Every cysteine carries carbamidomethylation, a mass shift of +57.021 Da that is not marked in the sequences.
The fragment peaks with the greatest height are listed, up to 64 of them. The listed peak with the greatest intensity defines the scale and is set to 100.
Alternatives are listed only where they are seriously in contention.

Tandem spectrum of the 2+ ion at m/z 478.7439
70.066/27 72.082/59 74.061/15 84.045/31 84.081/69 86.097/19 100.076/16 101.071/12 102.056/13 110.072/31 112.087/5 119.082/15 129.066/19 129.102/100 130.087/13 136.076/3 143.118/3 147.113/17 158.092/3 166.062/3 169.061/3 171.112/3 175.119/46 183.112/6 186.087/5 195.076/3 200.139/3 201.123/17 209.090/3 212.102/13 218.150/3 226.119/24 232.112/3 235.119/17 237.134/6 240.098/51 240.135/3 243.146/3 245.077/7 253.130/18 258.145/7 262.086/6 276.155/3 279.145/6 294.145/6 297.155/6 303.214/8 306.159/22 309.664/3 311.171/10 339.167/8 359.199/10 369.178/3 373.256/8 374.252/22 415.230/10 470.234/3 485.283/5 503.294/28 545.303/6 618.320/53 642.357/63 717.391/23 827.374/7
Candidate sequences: {"[Gln->pyro-Glu]-QQVDEAKR": 0.99}
Mods: cyclisation to pyroglutamate on the N-terminus
Precursor error: +1.0 ppm
Intensity explained: 46%
Bonds covered: 6 of 7
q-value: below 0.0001
Organism: Mus musculus
Residues whose order the peaks leave open: Q1-Q2
Marked peaks: y1 175.12, y2 303.21, y3 374.25, y4 503.29, y5 618.32, y5^2 309.66, y6 717.39, y6^2 359.20, b2 240.10, b3 339.17, y1-NH3 158.09, y4-H2O 485.28, y4-H2O^2 243.15, a1 84.05, a2 212.10, a3 311.17, prec-NH3^2 470.23, imm. V 72.08, imm. K-NH3 84.08, imm. Q 101.07, imm. E 102.06, imm. R-NH3 112.09

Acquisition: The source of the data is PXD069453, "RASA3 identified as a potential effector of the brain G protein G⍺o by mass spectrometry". The sample is from Mus musculus. enzyme=trypsin. What were the spectra measured on? Q Exactive Plus.